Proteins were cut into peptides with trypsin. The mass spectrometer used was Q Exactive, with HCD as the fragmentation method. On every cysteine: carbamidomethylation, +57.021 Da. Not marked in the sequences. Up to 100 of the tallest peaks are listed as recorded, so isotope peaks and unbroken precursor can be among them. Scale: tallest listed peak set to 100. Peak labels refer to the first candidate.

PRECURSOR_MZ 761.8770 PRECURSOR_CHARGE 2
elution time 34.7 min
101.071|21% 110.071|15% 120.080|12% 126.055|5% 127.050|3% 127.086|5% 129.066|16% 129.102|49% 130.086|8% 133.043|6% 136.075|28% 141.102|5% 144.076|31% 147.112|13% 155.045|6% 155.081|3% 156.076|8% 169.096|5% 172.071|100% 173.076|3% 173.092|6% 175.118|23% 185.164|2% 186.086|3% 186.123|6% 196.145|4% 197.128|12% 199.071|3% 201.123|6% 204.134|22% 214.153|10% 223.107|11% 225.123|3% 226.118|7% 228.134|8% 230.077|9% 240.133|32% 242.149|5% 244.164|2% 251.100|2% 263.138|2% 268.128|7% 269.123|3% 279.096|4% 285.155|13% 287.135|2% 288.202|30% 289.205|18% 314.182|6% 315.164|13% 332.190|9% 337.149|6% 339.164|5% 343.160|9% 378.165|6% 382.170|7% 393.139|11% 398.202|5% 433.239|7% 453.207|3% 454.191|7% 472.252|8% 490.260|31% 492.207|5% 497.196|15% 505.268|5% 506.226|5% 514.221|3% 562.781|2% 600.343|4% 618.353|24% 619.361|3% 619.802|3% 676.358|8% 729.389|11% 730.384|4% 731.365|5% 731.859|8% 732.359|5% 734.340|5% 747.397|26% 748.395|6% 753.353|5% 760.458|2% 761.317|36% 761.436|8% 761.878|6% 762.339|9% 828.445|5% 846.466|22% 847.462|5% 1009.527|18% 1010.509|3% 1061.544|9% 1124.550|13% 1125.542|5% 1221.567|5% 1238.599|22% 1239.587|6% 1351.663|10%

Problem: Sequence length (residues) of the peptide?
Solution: 13 amino acid residues.

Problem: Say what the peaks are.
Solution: 172.071: b1+; 129.102: y1-H2O+; 144.076: a1+; 490.260: y5+; 136.075: Imm-Y; 747.397: y7+; 618.353: y6+; 204.134: y2+; 846.466: y8+; 1238.599: y11+; 101.071: Imm-Q; 1009.527: y9+; 497.196: b4-NH3+; 285.155: b2+; 1124.550: y10+; 147.112: y1+; 315.164: y3-NH3+; 393.139: internal-NDY; 729.389: y7-H2O+; 343.160: internal-IND; 230.077: internal-ND; 332.190: y3+; 472.252: y5-H2O+; 130.086: y1-NH3+; 228.134: internal-IN; 382.170: b3-NH3+; 433.239: y4+; 268.128: b2-NH3+; 314.182: y3-H2O+; 186.123: y2-H2O+; 748.395: y7+ M+1; 761.878: precursor++; 378.165: internal-DYV; 492.207: internal-NDYV; 1221.567: y11-NH3+; 505.268: y9++; 847.462: y8+ M+1; 506.226: internal-INDY; 279.096: internal-DY; 600.343: y6-H2O+; 173.076: b1+ M+1; 186.086: internal-QG; 619.802: y11++; 514.221: b4+; 269.123: internal-GTQ-H2O; 619.361: y6+ M+1; 287.135: internal-GTQ; 251.100: internal-DY-CO; 263.138: internal-YV; 562.781: y10++

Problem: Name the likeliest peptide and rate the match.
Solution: (carb)-QINDYVEKGTQGK (probable)

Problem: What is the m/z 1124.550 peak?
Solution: The peak at m/z 1124.550 is the ion y10+, which here means the last 10 residues (DYVEKGTQGK), charge 1+.

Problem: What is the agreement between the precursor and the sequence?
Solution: The computed m/z is 761.8784; the error is therefore -1.9 ppm.

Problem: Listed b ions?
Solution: b1, b2 and b4.